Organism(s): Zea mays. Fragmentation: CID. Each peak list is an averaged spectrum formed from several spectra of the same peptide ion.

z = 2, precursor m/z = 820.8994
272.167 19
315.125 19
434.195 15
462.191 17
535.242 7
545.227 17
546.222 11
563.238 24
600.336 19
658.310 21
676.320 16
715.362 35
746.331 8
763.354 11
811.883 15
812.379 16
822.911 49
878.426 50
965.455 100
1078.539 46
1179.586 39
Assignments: y8 at 965.455, y7 at 878.426, y9 at 1078.539, y10 at 1179.586, y6 at 715.362, b5 at 563.238, b6-H2O at 658.310, b3 at 315.125, y2 at 272.167, y5 at 600.336, b5-H2O at 545.227, b4 at 462.191, b6 at 676.320, precursor-NH3(2+) at 812.379, a4 at 434.195, precursor-H2O(2+) at 811.883, b5-H2O+i at 546.222, b7 at 763.354, b7-NH3 at 746.331, a5 at 535.242
Candidates: {"AENFTLSYDTNIPR": 0.99}
Molecular formula: C72H109N19O25 | Share of listed intensity explained: 91% | Bonds covered: 8 of 13